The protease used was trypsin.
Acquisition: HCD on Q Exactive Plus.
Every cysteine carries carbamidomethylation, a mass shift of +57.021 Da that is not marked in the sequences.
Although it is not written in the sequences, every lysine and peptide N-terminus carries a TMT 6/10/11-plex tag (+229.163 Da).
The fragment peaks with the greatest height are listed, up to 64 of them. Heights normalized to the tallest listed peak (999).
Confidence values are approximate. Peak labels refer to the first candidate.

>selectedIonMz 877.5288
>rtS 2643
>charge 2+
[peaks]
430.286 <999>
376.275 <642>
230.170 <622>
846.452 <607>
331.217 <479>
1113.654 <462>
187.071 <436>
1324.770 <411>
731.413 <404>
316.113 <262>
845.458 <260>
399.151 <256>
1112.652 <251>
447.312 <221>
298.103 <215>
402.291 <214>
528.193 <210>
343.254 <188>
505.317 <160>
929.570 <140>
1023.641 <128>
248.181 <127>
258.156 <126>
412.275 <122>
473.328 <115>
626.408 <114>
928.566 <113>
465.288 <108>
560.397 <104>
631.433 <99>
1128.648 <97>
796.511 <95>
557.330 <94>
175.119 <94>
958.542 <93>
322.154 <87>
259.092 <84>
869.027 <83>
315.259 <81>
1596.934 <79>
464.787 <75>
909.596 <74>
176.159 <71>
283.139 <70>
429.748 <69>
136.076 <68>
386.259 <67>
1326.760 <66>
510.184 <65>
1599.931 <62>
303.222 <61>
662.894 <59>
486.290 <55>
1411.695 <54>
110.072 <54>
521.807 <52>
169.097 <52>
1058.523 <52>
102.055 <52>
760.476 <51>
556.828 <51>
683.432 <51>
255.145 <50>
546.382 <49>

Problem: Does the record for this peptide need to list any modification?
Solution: Modifications to report: none.

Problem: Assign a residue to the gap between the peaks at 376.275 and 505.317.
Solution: The step is 129.042; glutamate (E) has residue mass 129.043 and matches it.

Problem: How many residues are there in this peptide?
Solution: Number of residues: 12.

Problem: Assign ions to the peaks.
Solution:
102.055 → immonium E
230.170 → whole tag
259.092 → internal-EE
303.222 → a(1)
331.217 → b(1)
376.275 → y(1)
402.291 → a(2)
412.275 → b(2)-H2O
430.286 → b(2)
505.317 → y(2)
626.408 → b(4)
662.894 → y(10)²⁺
683.432 → b(5)
731.413 → y(4)
796.511 → b(6)
845.458 → y(5)
909.596 → b(7)
958.542 → y(6)
1023.641 → b(8)
1128.648 → y(8)
1324.770 → y(10)

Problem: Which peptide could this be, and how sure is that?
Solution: TVPVGLLNPEEK (prob. 99%)

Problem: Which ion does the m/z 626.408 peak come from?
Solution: m/z 626.408 corresponds to b(4), i.e. the first 4 residues (TVPV), charge 1+.

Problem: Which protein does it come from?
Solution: histidine kinase (E8L03_18350, A0ABX6NJB0), residues 681 to 692; number of other genes with the same peptide: 1.

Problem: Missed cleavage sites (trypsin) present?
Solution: No missed cleavages.

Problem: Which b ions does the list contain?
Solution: b1, b2, b4, b5, b6, b7 and b8.